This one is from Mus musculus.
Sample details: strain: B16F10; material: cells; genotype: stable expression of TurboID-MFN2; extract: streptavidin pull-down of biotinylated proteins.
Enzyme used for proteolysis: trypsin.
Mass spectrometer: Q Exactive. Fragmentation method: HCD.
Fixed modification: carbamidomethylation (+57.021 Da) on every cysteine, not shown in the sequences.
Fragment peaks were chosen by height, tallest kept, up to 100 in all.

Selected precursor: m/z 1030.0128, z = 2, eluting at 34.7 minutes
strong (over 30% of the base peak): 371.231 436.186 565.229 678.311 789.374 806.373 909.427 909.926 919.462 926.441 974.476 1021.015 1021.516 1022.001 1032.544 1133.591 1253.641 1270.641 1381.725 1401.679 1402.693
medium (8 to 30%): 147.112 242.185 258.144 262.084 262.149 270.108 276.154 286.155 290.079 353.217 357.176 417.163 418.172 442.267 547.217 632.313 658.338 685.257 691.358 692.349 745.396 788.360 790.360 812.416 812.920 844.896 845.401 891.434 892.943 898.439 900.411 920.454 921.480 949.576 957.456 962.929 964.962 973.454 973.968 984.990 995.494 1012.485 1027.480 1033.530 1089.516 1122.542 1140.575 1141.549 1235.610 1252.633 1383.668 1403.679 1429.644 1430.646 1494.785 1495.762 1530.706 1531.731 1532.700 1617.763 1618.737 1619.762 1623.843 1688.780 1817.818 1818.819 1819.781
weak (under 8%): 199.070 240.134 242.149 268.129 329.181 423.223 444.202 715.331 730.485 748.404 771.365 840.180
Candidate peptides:
- LKEASEMHTLLQLECEK (prob. 99%)
Formula: C87H147N23O30S2
Share of listed intensity explained: 73%
Order taken from the database: none
Matched peaks: 436.186 (y3+), 1021.516 (parent-NH3++), 1270.641 (y10+), 1133.591 (y9+), 919.462 (y7+), 909.926 (y15++ isotope), 565.229 (y4+), 678.311 (y5+), 1253.641 (b11+), 1021.015 (parent-H2O++), 1402.693 (y11+ isotope), 789.374 (b7+), 806.373 (y6+), 926.441 (b8+), 1381.725 (b12+), 1032.544 (y8+), 1401.679 (y11+), 909.427 (y15++), 371.231 (b3+), 1623.843 (b14+), 1617.763 (y13+), 1140.575 (b10+), 1027.480 (b9+), 845.401 (y14++ isotope), 1494.785 (b13+), 1818.819 (y15+ isotope), 1688.780 (y14+), 242.185 (b2+), 547.217 (y4-H2O+), 258.144 (y2-H2O+), 276.154 (y2+), 973.454 (y16++), 964.962 (y16-NH3++), 658.338 (b6+), 1122.542 (b10-H2O+), 290.079 (internal EC), 691.358 (b12++), 1817.818 (y15+), 442.267 (b4+), 812.920 (b14++ isotope), 900.411 (y15-H2O++), 844.896 (y14++), 1530.706 (y12+), 812.416 (b14++), 788.360 (y6-H2O+), 418.172 (y3-H2O+), 353.217 (b3-H2O+), 898.439 (a8+), 262.084 (internal EC-CO), 1252.633 (y10-H2O+), 417.163 (internal EASE), 692.349 (y11-H2O++), 1383.668 (y11-H2O+), 147.112 (y1+), 329.181 (internal KEA), 242.149 (internal LQ), 771.365 (b7-H2O+)